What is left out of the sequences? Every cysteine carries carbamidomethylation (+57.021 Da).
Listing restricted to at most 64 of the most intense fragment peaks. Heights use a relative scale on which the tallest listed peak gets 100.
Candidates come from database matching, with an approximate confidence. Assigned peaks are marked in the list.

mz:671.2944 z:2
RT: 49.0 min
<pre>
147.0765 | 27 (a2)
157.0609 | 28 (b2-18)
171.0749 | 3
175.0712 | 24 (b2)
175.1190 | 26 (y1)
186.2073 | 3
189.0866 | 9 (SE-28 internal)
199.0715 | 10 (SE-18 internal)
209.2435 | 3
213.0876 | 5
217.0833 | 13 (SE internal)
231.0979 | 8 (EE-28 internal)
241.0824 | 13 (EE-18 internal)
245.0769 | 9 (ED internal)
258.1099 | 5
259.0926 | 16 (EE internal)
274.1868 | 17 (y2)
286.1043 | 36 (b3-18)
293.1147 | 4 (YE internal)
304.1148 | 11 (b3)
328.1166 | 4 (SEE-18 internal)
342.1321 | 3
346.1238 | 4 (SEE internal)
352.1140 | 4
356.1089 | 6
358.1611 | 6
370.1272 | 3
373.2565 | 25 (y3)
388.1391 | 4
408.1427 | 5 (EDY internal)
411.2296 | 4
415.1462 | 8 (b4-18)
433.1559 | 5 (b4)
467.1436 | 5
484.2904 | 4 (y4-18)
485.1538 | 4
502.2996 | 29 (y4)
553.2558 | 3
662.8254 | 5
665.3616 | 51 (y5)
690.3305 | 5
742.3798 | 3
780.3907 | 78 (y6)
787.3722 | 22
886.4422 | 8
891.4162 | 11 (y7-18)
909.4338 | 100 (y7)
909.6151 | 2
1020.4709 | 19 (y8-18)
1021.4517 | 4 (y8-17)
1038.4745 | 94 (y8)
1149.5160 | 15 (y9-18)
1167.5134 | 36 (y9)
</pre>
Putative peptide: SSEEEDYEVVR
Match probability: 0.99
Other candidates: none
Formula: C55H84N14O25 | Error: +0.8 ppm | Bonds covered: 9 of 10 | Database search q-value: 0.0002 | Protein: Uncharacterized protein (RvY_19221-1, A0A1D1W8N4) | Location: 311-321 | Neutral mass: 1340.574 Da

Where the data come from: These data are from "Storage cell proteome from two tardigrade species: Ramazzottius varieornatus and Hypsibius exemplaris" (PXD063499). Species listed for the study: Ramazzottius varieornatus and Hypsibius exemplaris. Proteins were proteolysed with trypsin. Data were collected with HCD fragmentation on Orbitrap Exploris 480.